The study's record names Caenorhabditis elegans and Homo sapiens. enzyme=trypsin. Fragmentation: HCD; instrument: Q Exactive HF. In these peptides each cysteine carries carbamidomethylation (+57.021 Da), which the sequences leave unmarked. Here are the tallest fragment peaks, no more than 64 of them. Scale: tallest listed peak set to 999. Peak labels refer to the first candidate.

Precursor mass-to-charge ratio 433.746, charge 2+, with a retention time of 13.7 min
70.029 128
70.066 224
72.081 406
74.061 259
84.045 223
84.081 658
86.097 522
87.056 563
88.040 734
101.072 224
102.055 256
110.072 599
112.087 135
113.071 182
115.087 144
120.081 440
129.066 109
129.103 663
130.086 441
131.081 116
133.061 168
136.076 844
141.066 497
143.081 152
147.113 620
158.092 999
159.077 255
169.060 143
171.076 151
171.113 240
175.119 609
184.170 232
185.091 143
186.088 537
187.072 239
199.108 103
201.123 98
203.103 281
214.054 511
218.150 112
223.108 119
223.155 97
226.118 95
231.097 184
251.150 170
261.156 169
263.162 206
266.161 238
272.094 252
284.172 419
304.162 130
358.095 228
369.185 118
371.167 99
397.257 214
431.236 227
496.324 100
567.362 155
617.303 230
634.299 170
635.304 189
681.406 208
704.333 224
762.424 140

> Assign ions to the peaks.
y1 (147.113), y2 (284.172), y3 (397.257), y4 (496.324), y5 (567.362), y6 (681.406), b2 (186.088), b4 (371.167), y1-H2O (129.103), y1-NH3 (130.086), y2-H2O (266.161), b2-NH3 (169.060), a1 (87.056), a2 (158.092), V immonium (72.081), K-NH3 immonium (84.081), L/I immonium (86.097), H immonium (110.072)

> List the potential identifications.
NANAVLHK
ID confidence: 99%

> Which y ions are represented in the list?
y1, y2, y3, y4, y5 and y6.